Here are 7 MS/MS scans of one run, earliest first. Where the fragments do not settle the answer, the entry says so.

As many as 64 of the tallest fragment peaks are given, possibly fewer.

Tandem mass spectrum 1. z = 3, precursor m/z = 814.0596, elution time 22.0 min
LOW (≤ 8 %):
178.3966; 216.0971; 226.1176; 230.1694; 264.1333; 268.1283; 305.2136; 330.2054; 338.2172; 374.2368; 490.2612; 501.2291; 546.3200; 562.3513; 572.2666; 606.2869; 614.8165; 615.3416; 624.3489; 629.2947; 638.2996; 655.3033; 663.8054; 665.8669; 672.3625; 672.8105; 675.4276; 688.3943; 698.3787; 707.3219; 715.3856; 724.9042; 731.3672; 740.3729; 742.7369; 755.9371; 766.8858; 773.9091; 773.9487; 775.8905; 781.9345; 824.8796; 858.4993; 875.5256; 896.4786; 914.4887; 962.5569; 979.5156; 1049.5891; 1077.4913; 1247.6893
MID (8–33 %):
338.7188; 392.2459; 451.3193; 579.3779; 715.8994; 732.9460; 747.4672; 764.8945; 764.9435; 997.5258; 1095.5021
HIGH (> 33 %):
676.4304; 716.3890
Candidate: (+304.21)-SPGS(+79.97)TPTT(+79.97)PTSSQAPQK(+304.21) 50%; or (+304.21)-SPGST(+79.97)PTT(+79.97)PTSSQAPQK(+304.21) 40%
Matched peaks, assuming the first:
216.0971	SQ internal
226.1176	PQ internal
305.2136	intact tag
330.2054	y3-NH3++
338.7188	y3++
374.2368	y4++
392.2459	b1
451.3193	y1
501.2291	PTSSQ internal
546.3200	b3
562.3513	y2-NH3
572.2666	PTSSQA internal
579.3779	y2
615.3416	b4-H3PO4
624.3489	y9++
665.8669	y10-H3PO4++
676.4304	y3
716.3890	b5-H3PO4
747.4672	y4
858.4993	y5-NH3
875.5256	y5
914.4887	b7-H3PO4
962.5569	y6
1049.5891	y7
1095.5021	b8-H3PO4
1247.6893	y9

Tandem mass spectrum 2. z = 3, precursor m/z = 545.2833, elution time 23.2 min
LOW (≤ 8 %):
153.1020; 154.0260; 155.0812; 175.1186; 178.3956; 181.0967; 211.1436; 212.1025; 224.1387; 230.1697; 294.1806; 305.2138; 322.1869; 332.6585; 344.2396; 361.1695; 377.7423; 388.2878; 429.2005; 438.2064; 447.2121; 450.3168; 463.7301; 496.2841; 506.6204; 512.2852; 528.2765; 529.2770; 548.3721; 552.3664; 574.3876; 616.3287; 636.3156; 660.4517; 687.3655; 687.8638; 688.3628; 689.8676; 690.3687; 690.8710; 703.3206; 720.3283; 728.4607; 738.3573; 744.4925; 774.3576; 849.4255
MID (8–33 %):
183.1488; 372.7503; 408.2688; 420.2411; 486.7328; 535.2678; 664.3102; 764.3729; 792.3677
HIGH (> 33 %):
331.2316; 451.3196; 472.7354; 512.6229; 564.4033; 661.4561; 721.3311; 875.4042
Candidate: (+304.21)-DDEGAT(+79.97)PIK(+304.21) 99%
Calculated monoisotopic mass: 1632.8257 Da | Cleavages seen: 8 of 8 | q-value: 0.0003 | Order not shown by the fragments: none
Matched peaks:
183.1488	PI-CO internal
211.1436	PI internal
305.2138	intact tag
331.2316	y3++
372.7503	y4-H3PO4++
408.2688	y5-H3PO4++
420.2411	b1
451.3196	y1
512.6229	prec-H3PO4+++
535.2678	b2
564.4033	y2
636.3156	a3
661.4561	y3
664.3102	b3
703.3206	b4-H2O
721.3311	b4
744.4925	y4-H3PO4
764.3729	a5
774.3576	b5-H2O
792.3677	b5
875.4042	b6-H3PO4

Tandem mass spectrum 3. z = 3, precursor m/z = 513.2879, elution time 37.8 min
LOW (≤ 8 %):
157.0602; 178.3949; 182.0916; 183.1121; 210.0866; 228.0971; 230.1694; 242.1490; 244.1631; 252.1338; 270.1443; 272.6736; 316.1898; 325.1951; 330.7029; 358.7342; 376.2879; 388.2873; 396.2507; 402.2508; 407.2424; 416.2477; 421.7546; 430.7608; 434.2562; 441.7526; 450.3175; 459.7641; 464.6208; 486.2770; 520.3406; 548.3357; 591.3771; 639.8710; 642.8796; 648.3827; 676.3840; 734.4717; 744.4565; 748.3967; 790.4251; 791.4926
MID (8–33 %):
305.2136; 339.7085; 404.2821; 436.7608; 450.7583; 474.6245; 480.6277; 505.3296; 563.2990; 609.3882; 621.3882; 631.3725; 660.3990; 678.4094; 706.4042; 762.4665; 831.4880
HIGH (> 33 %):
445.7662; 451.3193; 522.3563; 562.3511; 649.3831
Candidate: (+304.21)-VTGSLS(+79.97)SAK(+304.21) 98%
Calculated monoisotopic mass: 1536.8410 Da | Cleavages seen: 8 of 8 | Order not shown by the fragments: none
Matched peaks:
305.2136	intact tag
339.7085	y4-H3PO4++
376.2879	a1
396.2507	y5-H3PO4++
404.2821	b1
451.3193	y1
480.6277	prec-H3PO4+++
505.3296	b2
522.3563	y2
562.3511	b3
591.3771	y3-H2O
609.3882	y3
621.3882	a4
631.3725	b4-H2O
649.3831	b4
678.4094	y4-H3PO4
734.4717	a5
744.4565	b5-H2O
762.4665	b5
791.4926	y5-H3PO4
831.4880	b6-H3PO4

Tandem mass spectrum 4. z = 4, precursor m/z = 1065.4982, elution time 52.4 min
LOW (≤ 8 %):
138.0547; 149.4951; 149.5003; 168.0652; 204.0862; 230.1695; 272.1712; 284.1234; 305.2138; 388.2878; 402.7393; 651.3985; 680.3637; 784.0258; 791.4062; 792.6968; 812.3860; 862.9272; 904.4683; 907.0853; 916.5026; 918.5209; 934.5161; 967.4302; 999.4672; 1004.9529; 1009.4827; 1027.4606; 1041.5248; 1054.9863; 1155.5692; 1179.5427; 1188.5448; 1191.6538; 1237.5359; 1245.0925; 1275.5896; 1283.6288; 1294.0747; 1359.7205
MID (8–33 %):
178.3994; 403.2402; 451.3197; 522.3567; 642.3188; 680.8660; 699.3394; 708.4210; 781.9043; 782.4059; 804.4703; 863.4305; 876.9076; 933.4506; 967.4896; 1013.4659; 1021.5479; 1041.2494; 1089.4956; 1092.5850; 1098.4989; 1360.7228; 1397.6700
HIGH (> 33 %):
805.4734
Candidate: (+304.21)-ENENIHNQNPEELC(+57.02)TS(+79.97)PTLM(+15.99)TSQVASEPGEAK(+304.21) 70%; or (+304.21)-ENENIHNQNPEELC(+57.02)T(+79.97)SPTLM(+15.99)TSQVASEPGEAK(+304.21) 20%
Matched peaks, assuming the first:
284.1234	EPG internal
305.2138	intact tag
403.2402	y5++
451.3197	y1
522.3567	y2
642.3188	b8++
651.3985	y3
699.3394	b9++
708.4210	y4
805.4734	y5
812.3860	b11++
876.9076	b12++
904.4683	b5
916.5026	y6-H2O
933.4506	b13++
934.5161	y6
1004.9529	b14-NH3++
1013.4659	b14++
1021.5479	y7
1041.5248	b6
1054.9863	b15-H2O++
1092.5850	y8
1098.4989	b16-H3PO4++
1155.5692	b7
1188.5448	y19-H2O++
1191.6538	y9
1237.5359	b18-H2O++
1245.0925	y20-H2O++
1283.6288	b8
1294.0747	b19-H2O++
1397.6700	b9

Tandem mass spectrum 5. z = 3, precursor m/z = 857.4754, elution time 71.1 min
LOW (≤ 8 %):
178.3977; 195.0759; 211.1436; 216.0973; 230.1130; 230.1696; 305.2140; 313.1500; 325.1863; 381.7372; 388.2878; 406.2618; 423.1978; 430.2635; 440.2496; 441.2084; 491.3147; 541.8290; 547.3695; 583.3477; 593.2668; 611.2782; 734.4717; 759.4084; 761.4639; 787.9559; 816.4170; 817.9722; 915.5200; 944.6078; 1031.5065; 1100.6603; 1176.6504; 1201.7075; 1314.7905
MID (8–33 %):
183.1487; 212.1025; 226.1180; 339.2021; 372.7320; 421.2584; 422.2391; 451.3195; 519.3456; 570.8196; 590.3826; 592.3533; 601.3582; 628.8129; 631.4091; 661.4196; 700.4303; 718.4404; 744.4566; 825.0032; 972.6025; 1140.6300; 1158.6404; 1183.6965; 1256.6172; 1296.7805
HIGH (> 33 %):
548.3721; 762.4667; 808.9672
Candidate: (+304.21)-TIAATPIQTLPQSQST(+79.97)PK(+304.21) 95%
Calculated monoisotopic mass: 2569.4014 Da | Cleavages seen: 13 of 17 | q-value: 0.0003 | Order not shown by the fragments: P6-I7, P11-Q12, S13-Q14, S15-T16
Matched peaks:
183.1487	PI-CO internal
211.1436	PI internal
212.1025	QT-H2O internal
216.0973	QS internal
226.1180	PQ internal
230.1130	QT internal
305.2140	intact tag
313.1500	PQS internal
339.2021	PIQ internal
406.2618	b1
440.2496	TPIQ internal
441.2084	PQSQ internal
451.3195	y1
519.3456	b2
548.3721	y2
590.3826	b3
628.8129	y8++
631.4091	y3-H3PO4
661.4196	b4
718.4404	y4-H3PO4
734.4717	a5
744.4566	b5-H2O
762.4667	b5
816.4170	y4
944.6078	a7
972.6025	b7
1031.5065	y6
1100.6603	b8
1158.6404	y8-H3PO4
1183.6965	b9-H2O
1201.7075	b9
1256.6172	y8
1296.7805	b10-H2O
1314.7905	b10

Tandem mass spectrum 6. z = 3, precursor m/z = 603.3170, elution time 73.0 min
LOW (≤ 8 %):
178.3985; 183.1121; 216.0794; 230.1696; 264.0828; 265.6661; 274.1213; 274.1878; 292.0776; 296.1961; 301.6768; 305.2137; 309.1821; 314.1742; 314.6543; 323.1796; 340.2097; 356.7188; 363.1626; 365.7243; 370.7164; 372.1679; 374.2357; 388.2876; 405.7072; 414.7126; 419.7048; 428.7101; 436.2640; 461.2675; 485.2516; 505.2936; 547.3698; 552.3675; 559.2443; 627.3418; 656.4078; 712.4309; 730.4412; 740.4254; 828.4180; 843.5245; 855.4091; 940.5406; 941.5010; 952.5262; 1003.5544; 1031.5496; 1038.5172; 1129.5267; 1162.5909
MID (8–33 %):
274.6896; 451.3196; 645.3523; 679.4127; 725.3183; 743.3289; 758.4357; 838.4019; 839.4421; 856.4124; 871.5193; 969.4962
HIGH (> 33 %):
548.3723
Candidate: (+304.21)-SS(+79.97)PSIIC(+57.02)MPK(+304.21) 55%; or (+304.21)-S(+79.97)SPSIIC(+57.02)MPK(+304.21) 40%
Matched peaks, assuming the first:
264.0828	C(+57.02)M-CO internal
274.1213	IC(+57.02) internal
274.6896	y2++
292.0776	C(+57.02)M internal
305.2137	intact tag
340.2097	y3++
451.3196	y1
461.2675	b2-H3PO4
548.3723	y2
559.2443	b2
645.3523	b4-H3PO4
679.4127	y3
725.3183	b4-H2O
743.3289	b4
758.4357	b5-H3PO4
828.4180	a5
838.4019	b5-H2O
839.4421	y4
856.4124	b5
871.5193	b6-H3PO4
941.5010	a6
952.5262	y5
969.4962	b6
1031.5496	b7-H3PO4
1129.5267	b7
1162.5909	b8-H3PO4

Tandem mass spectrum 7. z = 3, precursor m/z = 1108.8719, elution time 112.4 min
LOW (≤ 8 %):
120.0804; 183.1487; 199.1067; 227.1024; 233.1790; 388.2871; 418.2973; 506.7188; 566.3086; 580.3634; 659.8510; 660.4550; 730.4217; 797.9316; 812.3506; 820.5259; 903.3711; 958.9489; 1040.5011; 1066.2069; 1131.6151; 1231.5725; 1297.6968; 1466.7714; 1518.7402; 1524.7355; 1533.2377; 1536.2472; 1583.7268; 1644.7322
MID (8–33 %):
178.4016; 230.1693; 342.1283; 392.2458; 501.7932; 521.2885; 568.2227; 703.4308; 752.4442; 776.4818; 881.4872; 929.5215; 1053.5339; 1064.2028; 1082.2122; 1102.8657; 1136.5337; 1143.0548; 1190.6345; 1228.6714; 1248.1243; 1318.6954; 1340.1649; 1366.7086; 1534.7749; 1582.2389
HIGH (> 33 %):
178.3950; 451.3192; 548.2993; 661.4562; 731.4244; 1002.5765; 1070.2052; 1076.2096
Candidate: (+304.21)-SEPLPTFNQFS(+79.97)PISS(+79.97)PEPEDPIK(+304.21) 90%; or (+304.21)-SEPLPTFNQFS(+79.97)PIS(+79.97)SPEPEDPIK(+304.21) 5%
Calculated monoisotopic mass: 3323.5901 Da | Cleavages seen: 12 of 22 | Order not shown by the fragments: P3-L4, P5-T6, F7-N8, F10-S15, P18-E19, P21-I22
Matched peaks, assuming the first:
120.0804	imm. F
199.1067	PT internal
227.1024	EP internal
342.1283	PED internal
392.2458	b1
451.3192	y1
501.7932	y6++
521.2885	b2
566.3086	y7++
568.2227	PEPED internal
661.4562	y3
703.4308	a4
731.4244	b4
776.4818	y4
797.9316	y12-H3PO4++
929.5215	b6
1002.5765	y6
1076.2096	prec-H3PO4+++
1102.8657	prec-H2O+++
1131.6151	y7
1190.6345	b8
1228.6714	y8
1297.6968	y9-H3PO4
1318.6954	b9
1534.7749	b11-H3PO4

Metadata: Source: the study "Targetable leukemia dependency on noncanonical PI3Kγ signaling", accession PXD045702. The sample derives from Homo sapiens. The sample: extract: phosphopeptide enrichment (Fe-NTA). Digestion enzyme: trypsin. Data were collected with HCD fragmentation on Orbitrap Fusion Lumos.